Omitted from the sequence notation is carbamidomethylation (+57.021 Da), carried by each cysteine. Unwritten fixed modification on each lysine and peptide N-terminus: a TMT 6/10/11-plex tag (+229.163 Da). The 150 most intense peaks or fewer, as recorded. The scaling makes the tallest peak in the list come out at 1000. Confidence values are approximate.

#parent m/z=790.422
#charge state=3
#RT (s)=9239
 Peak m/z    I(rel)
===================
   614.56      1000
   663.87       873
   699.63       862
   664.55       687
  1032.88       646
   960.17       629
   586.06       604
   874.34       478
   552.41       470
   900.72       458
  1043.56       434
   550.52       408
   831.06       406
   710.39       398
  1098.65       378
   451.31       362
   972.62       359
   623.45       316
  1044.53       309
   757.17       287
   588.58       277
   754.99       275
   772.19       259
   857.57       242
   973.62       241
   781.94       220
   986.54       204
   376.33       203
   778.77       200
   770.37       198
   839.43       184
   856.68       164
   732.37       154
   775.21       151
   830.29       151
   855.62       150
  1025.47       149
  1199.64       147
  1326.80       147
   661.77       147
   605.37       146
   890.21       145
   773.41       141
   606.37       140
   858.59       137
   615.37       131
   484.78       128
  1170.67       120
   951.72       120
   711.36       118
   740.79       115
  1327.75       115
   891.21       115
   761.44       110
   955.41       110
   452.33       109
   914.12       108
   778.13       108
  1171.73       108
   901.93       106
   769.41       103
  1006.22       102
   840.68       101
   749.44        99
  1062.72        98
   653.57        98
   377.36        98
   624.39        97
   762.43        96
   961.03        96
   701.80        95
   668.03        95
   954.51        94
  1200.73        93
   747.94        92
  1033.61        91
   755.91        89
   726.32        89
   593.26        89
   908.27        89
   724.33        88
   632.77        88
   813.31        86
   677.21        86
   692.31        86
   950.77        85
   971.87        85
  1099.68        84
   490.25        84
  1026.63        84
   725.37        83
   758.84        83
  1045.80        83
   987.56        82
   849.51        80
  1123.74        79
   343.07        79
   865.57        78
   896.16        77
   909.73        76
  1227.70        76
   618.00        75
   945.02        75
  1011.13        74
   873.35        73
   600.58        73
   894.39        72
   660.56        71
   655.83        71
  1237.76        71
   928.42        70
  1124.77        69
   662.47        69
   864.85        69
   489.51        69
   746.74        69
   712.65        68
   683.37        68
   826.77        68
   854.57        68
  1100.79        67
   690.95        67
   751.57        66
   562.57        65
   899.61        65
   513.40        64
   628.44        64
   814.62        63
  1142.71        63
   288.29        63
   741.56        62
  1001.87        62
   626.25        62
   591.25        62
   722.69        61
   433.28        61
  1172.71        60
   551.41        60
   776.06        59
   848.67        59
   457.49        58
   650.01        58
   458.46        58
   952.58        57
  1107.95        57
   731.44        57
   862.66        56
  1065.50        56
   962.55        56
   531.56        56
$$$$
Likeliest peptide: LGELQSELAGVADFSATYLR
Estimated probability: 99%
Alternative assignments: none
Modifications: only the fixed ones
Chemical formula: C103[13C]4H170N25[15N]O34
Calculated monoisotopic mass: 2368.2477 Da
Explained intensity: 48%
Bond coverage: 11 of 19
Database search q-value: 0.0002
Protein: Integrator complex subunit 4 (INTS4, Q96HW7)
Protein's organism: Homo sapiens
Neutral mass: 2368.244 Da
Ion assignments:
614.56 → b10(2+)
663.87 → b11(2+)
699.63 → b12(2+)
1032.88 → b18-H2O(2+)
960.17 → b17(2+)
586.06 → b9(2+)
874.34 → b15(2+)
552.41 → y4
900.72 → b16-H2O(2+)
1043.56 → y9
550.52 → b8(2+)
710.39 → y6
451.31 → y3
972.62 → y8
623.45 → y5
1044.53 → y9 M+1
757.17 → b13(2+) or y14(2+)
857.57 → y7 or b6
973.62 → y8 M+1
986.54 → b7
1199.64 → y11
1326.80 → b11
605.37 → y5-H2O or b10-H2O(2+)
1170.67 → b9
711.36 → y6 M+1
1327.75 → b11 M+1
452.33 → y3 M+1
1171.73 → b9 M+1
624.39 → y5 M+1
954.51 → y8-H2O
1200.73 → y11 M+1
747.94 → b13-H2O(2+) or y14-H2O(2+)
987.56 → b7 M+1
1227.70 → b10
600.58 → y11(2+)
288.29 → y2

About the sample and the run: The sample was taken from Homo sapiens. Enzyme used for proteolysis: trypsin. The measurements used Orbitrap Fusion Lumos as the mass spectrometer and CID for fragmentation. Low-resolution MS/MS; allow 0.5 m/z on fragment masses.